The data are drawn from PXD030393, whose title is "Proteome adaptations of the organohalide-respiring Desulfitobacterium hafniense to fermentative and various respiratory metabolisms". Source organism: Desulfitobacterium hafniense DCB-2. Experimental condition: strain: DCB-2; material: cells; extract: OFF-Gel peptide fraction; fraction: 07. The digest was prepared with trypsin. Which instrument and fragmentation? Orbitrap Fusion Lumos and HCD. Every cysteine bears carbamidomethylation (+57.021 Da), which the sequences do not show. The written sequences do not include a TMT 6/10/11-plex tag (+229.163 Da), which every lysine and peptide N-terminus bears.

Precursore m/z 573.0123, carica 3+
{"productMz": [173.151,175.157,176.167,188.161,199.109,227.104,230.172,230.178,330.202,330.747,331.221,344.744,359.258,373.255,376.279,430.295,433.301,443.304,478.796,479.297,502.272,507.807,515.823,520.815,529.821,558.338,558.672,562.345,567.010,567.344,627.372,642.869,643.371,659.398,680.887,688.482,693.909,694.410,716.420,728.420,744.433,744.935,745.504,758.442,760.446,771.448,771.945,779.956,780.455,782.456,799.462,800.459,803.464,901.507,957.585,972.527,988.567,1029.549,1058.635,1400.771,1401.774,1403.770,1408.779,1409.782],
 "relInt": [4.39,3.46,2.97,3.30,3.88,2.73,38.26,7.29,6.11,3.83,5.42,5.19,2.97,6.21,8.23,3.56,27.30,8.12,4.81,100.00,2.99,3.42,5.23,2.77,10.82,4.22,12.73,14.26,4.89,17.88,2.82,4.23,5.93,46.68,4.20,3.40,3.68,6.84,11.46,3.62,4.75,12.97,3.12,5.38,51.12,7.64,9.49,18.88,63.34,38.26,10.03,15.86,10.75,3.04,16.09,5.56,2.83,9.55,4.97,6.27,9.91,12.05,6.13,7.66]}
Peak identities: 199.109 int(TP); 227.104 int(PE); 230.172 cleaved tag; 330.202 y4²⁺; 331.221 b1; 344.744 b2²⁺; 373.255 b3²⁺; 376.279 y1; 433.301 y2; 479.297 b5²⁺; 520.815 b6-H2O²⁺; 529.821 b6²⁺; 562.345 y3; 567.010 prec-H2O³⁺; 627.372 int(KGPD); 642.869 b8²⁺; 643.371 b8²⁺ M+1; 659.398 y4; 688.482 b2; 693.909 y9²⁺; 745.504 b3; 760.446 y5; 957.585 b5; 972.527 y7; 1029.549 y8; 1058.635 b6
Assignment: TKGPDTPEGK, confident, 99%
Formula: C67[13C]12H132N15[15N]3O23
Monoisotopic mass: 1716.0026 Da
Precursor error: +7.2 ppm
Bond coverage: 8 of 9
Species: Desulfitobacterium hafniense
Order not fixed by the main ion series: P4-D5